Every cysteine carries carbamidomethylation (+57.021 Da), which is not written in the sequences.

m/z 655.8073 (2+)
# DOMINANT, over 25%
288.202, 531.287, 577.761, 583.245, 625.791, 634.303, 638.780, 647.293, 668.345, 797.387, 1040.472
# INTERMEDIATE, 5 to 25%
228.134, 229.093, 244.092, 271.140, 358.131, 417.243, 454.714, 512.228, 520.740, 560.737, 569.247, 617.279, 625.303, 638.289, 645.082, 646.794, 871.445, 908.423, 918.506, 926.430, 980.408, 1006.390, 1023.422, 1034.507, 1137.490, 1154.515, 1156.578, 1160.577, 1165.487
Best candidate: [Carbamyl]-LNNEEHNELR
Chance of being right: 0.99
Calculated monoisotopic mass: 1309.6011 Da | Error: -0.8 ppm | Matched intensity: 60% | Backbone bonds with an ion: 8 of 9 | Protein's organism: Homo sapiens | Observed mass: 1309.600 Da
What each peak is: NN internal 229.09; NE internal 244.09; b2 271.14; y2 288.20; y3 417.24; y7-H2O++ 454.71; y8-NH3++ 512.23; y8++ 520.74; y4 531.29; y9-NH3++ 569.25; y9++ 577.76; parent-H2O++ 646.79; parent-NH3++ 647.29; y5 668.35; y6 797.39; y7-H2O 908.42; y7 926.43; b8-NH3 1006.39; y8 1040.47; y9-NH3 1137.49; y9 1154.52

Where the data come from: Species: Homo sapiens. The protease here was trypsin. Fragmentation type: HCD.